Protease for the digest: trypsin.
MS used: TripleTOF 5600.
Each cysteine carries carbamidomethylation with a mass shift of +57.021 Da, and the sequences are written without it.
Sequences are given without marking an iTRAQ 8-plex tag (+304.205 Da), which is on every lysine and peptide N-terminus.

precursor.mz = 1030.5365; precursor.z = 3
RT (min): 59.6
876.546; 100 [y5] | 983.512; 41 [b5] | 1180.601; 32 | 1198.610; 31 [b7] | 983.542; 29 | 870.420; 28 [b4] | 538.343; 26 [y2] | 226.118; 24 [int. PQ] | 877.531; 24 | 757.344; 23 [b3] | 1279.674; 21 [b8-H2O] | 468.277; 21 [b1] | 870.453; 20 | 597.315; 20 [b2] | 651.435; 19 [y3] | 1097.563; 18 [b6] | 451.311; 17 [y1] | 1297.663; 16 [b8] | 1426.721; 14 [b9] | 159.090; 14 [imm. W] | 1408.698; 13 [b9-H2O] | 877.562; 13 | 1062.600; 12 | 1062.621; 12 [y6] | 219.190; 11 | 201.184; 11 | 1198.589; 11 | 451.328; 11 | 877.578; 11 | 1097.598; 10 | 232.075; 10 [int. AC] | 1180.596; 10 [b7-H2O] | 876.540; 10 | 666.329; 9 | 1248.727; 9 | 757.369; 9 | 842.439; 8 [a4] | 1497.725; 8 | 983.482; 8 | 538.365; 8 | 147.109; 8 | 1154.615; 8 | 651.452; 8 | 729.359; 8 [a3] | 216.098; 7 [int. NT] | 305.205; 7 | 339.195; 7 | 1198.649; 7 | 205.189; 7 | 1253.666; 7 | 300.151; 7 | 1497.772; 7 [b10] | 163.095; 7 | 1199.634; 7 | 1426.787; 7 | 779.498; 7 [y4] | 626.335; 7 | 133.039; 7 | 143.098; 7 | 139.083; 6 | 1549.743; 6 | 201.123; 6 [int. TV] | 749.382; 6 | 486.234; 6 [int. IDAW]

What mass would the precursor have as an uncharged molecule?
3088.588 Da, calculated as (m/z − 1.00728) × 3.

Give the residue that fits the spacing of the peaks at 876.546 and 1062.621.
The separation is 186.075, consistent with tryptophan (W) at residue mass 186.079.

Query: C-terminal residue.
K = lysine.

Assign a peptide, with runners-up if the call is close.
YECLLNTVEACAIDAWPQLSK
Posterior probability: 99%

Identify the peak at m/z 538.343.
m/z 538.343: y2, the last 2 residues (SK), charge 1+.

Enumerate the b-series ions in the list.
b1, b2, b3, b4, b5, b6, b7, b8, b9 and b10.

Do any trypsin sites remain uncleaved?
None were missed.

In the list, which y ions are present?
y1, y2, y3, y4, y5 and y6.